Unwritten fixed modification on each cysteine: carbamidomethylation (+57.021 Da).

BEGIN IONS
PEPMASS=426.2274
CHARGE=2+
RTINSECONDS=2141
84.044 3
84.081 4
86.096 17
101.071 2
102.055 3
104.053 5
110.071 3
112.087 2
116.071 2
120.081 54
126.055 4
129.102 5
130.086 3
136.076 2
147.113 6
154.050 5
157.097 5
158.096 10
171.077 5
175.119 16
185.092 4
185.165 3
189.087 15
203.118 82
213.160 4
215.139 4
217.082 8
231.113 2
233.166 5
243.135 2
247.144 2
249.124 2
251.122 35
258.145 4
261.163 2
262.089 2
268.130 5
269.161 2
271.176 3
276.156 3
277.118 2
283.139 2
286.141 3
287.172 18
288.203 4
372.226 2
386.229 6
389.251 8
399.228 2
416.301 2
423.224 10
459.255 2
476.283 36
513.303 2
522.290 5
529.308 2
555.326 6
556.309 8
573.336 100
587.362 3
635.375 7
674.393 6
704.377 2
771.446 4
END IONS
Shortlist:
1. FMPSTLR (99%)
Mods: none; Source protein: Rhoptry neck protein RON8 (RON8, S8F1T4)
Peak labels: 175.119 (y1); 288.203 (y2); 389.251 (y3); 476.283 (y4); 573.336 (y5); 287.172 (y5++); 704.377 (y6); 271.176 (y2-NH3); 372.226 (y3-NH3); 459.255 (y4-NH3); 555.326 (y5-H2O); 556.309 (y5-NH3); 251.122 (a2); 157.097 (internal PS-CO); 171.077 (internal ST-H2O); 185.092 (internal PS); 189.087 (internal ST); 215.139 (internal TL); 268.130 (internal PST-H2O); 286.141 (internal PST); 399.228 (internal PSTL); 86.096 (imm. L/I); 104.053 (imm. M); 112.087 (imm. R-NH3); 120.081 (imm. F)

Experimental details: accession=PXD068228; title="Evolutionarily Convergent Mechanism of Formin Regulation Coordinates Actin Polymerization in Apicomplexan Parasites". Derived from Toxoplasma gondii ME49. Recorded for this sample: strain: ME49; extract: in-gel tryptic digest. The proteins were cleaved with trypsin. The instrument in this experiment was Orbitrap Eclipse.